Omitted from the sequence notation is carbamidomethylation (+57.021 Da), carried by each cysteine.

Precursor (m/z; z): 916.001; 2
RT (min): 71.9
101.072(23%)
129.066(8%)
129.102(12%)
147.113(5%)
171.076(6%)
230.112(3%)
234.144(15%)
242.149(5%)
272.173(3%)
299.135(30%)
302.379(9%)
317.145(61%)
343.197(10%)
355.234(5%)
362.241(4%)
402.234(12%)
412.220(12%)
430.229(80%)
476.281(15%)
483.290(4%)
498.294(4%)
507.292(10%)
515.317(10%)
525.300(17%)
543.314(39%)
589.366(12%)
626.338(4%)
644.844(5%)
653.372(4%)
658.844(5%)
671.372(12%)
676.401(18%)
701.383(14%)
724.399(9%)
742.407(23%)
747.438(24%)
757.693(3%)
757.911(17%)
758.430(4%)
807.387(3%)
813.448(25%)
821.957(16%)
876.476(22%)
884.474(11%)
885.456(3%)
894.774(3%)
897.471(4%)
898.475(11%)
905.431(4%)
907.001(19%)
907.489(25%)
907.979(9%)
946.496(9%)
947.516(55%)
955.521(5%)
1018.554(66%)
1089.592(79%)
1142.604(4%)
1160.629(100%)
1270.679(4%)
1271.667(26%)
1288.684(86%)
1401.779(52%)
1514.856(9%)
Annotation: 1160.629 (y(12)), 1288.684 (y(13)), 430.229 (b(4)), 1089.592 (y(11)), 1018.554 (y(10)), 317.145 (b(3)), 947.516 (y(9)), 1401.779 (y(14)), 543.314 (b(5)), 299.135 (b(3)-18), 1271.667 (y(13)-17), 813.448 (b(8)), 907.489 (precursor-17^2+), 747.438 (y(7)), 742.407 (b(7)), 101.072 (imm. Q), 876.476 (y(8)), 907.001 (precursor-18^2+), 676.401 (y(6)), 525.300 (b(5)-18), 821.957 (y(16)^2+), 234.144 (y(2)), 476.281 (y(4)), 701.383 (y(14)^2+), 589.366 (y(5)), 671.372 (b(6)), 129.102 (y(1)-18), 412.220 (b(4)-18), 402.234 (a(4)), 884.474 (b(9)), 515.317 (a(5)), 343.197 (TQL internal), 1514.856 (y(15)), 724.399 (b(7)-18), 171.076 (b(2)-18), 242.149 (QL internal), 355.234 (QLL internal), 955.521 (b(10)), 147.113 (y(1)), 644.844 (y(13)^2+), 1142.604 (y(12)-18), 1270.679 (y(13)-18), 362.241 (y(3)), 483.290 (QLLQ internal), 230.112 (TQ internal)
ID: STQLLQAAAAEASLNKSK - firm
Mods: none
Elemental formula: C77H135N23O28
Matched intensity: 90%
From protein: AP2-associated protein kinase 1 (AAK1, Q2M2I8)
Protein's organism: Homo sapiens
Observed mass: 1829.987 Da

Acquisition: organism=Homo sapiens. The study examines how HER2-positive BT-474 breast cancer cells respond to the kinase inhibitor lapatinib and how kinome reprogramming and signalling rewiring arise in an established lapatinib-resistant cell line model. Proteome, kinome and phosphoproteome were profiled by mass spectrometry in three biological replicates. Sample details: material: cultured breast cancer cells. The protease here was trypsin. Peptides were fragmented with HCD.